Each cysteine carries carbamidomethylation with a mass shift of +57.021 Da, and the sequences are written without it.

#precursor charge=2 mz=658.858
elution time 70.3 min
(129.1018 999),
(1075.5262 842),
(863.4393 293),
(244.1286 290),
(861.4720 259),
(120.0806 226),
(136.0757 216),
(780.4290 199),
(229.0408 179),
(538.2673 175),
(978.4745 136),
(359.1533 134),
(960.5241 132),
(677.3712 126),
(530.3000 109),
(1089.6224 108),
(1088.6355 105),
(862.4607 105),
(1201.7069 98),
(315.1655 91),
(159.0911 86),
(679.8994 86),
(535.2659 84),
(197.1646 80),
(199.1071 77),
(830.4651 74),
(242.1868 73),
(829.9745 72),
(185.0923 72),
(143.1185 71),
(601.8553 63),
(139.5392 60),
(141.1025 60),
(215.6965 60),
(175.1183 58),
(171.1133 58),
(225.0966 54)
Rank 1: KIPDWFLNRQ
Estimated confidence: 99%
Modified residues: none
Elemental formula: C62H93N17O15
Monoisotopic mass: 1315.7037 Da
Intensity explained: 34%
Cleavages seen: 5 of 9
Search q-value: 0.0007
Taxon: Homo sapiens
Precursor neutral mass: 1315.701 Da
Order not fixed by the main ion series: K1-I2, L7-Q10
Ions assigned:
120.08	imm F
159.09	imm W
242.19	b2
530.30	y4
538.27	y8^2
677.37	y5
863.44	y6
978.47	y7
1075.53	y8

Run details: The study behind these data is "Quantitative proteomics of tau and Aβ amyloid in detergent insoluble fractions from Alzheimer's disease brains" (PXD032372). The biological material was derived from Homo sapiens. Recorded for this sample: material: frontal cortex; clinical group: Alzheimer's disease. The digest was prepared with Lys-N. Tandem mass spectra were obtained on Orbitrap Eclipse by means of HCD fragmentation.